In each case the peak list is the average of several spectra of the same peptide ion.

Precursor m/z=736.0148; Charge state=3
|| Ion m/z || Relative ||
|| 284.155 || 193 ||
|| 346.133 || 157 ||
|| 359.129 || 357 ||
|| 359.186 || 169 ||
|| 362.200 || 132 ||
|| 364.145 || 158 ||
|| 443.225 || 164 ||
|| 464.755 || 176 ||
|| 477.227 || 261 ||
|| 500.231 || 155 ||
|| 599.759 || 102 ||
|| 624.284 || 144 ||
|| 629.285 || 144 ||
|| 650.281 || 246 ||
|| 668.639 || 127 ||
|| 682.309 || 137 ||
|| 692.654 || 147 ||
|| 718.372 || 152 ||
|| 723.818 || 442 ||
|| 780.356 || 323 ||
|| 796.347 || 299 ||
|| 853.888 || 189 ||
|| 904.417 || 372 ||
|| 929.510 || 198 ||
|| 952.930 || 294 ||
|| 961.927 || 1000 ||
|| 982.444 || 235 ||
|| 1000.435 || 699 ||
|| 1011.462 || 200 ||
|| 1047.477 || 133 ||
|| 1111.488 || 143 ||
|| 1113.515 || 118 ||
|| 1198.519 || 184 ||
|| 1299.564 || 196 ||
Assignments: {"284.155": "b3", "346.133": "internal-DTF-H2O", "359.186": "y3", "362.200": "internal-TFL", "364.145": "internal-DTF", "477.227": "internal-DTFL", "500.231": "b5", "599.759": "y11^2", "629.285": "b6-H2O", "650.281": "y12^2", "682.309": "y6", "723.818": "y13^2", "780.356": "y14^2", "796.347": "y7", "853.888": "y15^2", "904.417": "y16^2", "952.930": "y17-H2O^2", "961.927": "y17^2", "982.444": "y9", "1011.462": "y18^2", "1111.488": "y10", "1198.519": "y11", "1299.564": "y12"}
ID: (ac)-AAVDTFLFTSESVNEGHPDK, probability 99%
Monoisotopic mass: 2205.0226 Da | Residues the ladder does not order: A1-A2, S12-V13, E15-H17, P18-K20

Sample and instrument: Sample source (organism): Zea mays. MS2 fragmentation method: CID.